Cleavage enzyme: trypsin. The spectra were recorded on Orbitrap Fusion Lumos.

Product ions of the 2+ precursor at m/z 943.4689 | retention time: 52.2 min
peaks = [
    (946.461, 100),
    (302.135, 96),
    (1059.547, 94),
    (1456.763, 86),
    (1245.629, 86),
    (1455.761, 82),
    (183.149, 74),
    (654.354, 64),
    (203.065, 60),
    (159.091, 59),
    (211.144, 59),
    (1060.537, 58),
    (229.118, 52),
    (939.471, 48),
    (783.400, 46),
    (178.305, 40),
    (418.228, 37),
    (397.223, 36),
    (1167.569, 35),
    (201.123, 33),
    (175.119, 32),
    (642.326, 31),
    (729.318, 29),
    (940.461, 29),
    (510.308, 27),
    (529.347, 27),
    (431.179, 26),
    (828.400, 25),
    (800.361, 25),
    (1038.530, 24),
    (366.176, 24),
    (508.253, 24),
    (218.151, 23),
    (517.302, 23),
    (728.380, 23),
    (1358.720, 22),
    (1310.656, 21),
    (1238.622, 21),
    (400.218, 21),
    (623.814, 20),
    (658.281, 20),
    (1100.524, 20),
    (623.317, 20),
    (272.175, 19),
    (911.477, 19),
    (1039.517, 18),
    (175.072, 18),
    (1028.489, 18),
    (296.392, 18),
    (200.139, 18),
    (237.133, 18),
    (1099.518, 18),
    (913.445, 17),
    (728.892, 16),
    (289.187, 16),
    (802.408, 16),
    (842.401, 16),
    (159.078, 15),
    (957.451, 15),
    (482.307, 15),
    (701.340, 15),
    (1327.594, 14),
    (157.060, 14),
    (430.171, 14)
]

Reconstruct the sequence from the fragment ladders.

Precursor neutral mass is 1884.923 Da (m/z 943.4689, charge state 2+).

y series, C-terminal residue first, counted from water plus a proton (19.018):
y2 218.151: +199.133 = a gap (could be A + K, in either order)
y3 289.187: +71.036 = A
y4 418.228: +129.041 = E
y5 517.302: +99.074 = V
y6 654.354: +137.052 = H
y7 783.400: +129.046 = E
y8 946.461: +163.061 = Y
y9 1059.547: +113.086 = L/I
y10 1245.629: +186.082 = W
y11 1358.720: +113.091 = L/I
y12 1455.761: +97.041 = P
What remains between the final y ion and the whole peptide (MH+)? 430.17 = a stretch that the mass alone does not identify

In the b series, reading runs from the N-terminus and begins at a proton (1.007):
b2 203.065: +202.058 = a gap (could be A + M, or D + S, in either order)
b3 302.135: +99.070 = V
b4 431.179: +129.044 = E

The steps fix [202.058 Da]VEPLWLYEHVEA[199.133 Da], where a mass stands for residues that they leave open. L stands for leucine or isoleucine, which have the same mass.

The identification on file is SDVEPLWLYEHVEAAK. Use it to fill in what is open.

Gap 202.058 -> SD (202.059)
Gap 199.133 -> AK (199.132)
The whole peptide comes to 1884.926 Da, against 1884.923 measured.

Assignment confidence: 0.99
Fragment ions:
y8	946.46
b3	302.14
y9	1059.55
y12 M+1	1456.76
y10	1245.63
y12	1455.76
int(PL-CO)	183.15
y6	654.35
b2	203.07
Imm-W	159.09
int(PL)	211.14
int(VE)	229.12
y7	783.40
y4	418.23
int(PLW)	397.22
y2-NH3	201.12
int(PLWL)	510.31
b4	431.18
int(EHV)	366.18
y2	218.15
y5	517.30
y12++	728.38
y11	1358.72
y4-H2O	400.22
y10++ M+1	623.81
y10++	623.32
a2	175.07
y2-H2O	200.14
int(HV)	237.13
y3	289.19
int(PLWLYE)	802.41
int(YEH)	430.17